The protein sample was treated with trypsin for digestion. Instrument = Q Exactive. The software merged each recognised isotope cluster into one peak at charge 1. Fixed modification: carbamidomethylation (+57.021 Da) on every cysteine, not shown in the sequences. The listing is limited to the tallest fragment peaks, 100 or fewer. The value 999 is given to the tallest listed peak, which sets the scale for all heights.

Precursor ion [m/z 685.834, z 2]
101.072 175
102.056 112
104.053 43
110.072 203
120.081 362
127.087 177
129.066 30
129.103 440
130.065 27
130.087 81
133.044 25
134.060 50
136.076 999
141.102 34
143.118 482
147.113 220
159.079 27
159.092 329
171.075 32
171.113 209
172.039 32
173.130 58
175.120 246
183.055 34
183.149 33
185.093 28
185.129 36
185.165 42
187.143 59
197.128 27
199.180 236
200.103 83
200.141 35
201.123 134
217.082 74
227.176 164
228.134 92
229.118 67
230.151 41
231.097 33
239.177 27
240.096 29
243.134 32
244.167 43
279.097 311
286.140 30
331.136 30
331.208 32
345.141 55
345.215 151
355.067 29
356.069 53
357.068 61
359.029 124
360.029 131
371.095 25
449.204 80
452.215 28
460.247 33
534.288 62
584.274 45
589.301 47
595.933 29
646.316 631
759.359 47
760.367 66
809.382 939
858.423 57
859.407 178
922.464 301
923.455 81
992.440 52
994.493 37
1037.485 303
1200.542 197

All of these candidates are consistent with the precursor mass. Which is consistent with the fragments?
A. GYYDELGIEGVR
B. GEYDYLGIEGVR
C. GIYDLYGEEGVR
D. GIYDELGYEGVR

Option C.

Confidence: very high
Assigned peaks: 136.076 imm. Y; 809.382 y7; 646.316 y6; 143.118 a2; 279.097 int. YD; 1037.485 y9; 922.464 y8; 175.120 y1; 171.113 b2; 1200.542 y10; 201.123 int. DL-CO; 102.056 imm. E; 449.204 b4; 229.118 int. DL; 589.301 y5; 460.247 y4; 331.208 y3; 286.140 int. EGV